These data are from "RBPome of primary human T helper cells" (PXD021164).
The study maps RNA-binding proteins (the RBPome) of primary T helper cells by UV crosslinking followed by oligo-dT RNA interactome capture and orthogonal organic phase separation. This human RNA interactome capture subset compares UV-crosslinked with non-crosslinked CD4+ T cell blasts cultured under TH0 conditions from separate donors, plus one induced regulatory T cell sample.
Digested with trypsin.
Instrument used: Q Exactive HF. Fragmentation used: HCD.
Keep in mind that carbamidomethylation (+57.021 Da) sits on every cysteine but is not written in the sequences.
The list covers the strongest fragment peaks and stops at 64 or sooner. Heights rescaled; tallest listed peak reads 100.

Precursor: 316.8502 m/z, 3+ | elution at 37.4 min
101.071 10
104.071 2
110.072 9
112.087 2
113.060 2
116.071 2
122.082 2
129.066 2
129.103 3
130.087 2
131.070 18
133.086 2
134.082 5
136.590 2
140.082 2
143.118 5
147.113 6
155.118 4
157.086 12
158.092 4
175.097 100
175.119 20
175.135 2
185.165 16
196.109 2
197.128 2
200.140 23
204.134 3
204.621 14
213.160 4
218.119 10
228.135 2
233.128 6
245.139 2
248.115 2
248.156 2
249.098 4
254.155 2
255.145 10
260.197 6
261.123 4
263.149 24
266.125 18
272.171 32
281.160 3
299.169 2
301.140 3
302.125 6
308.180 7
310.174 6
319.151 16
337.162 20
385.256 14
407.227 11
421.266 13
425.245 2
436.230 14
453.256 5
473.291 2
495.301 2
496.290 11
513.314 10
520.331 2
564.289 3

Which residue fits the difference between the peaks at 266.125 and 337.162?
The observed gap, 71.037, agrees with the residue mass of alanine (A), 71.037.

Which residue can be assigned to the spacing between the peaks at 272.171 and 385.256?
Difference 113.085, in line with leucine or isoleucine (L/I) (residue mass 113.084).

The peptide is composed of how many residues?
8 residues long.

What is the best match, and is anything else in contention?
HQAVQLPR - 0.99

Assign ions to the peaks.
{"272.171": "y2", "337.162": "b3", "175.119": "y1", "266.125": "b2", "319.151": "b3-H2O", "385.256": "y3", "436.230": "b4", "496.290": "y4-NH3", "513.314": "y4", "101.071": "immonium Q", "255.145": "y2-NH3", "110.072": "immonium H", "158.092": "y1-NH3", "249.098": "b2-NH3", "564.289": "b5", "136.590": "y2^2", "495.301": "y4-H2O", "112.087": "immonium R-NH3", "299.169": "internal QAV", "248.115": "b2-H2O"}

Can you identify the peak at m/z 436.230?
The ion b4 accounts for m/z 436.230: the first 4 residues (HQAV), charge 1+.

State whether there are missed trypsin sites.
The peptide contains none.

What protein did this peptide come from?
Polypyrimidine tract-binding protein 3 (PTBP3, O95758), residues 432 to 439.

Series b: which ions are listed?
b2, b3, b4 and b5.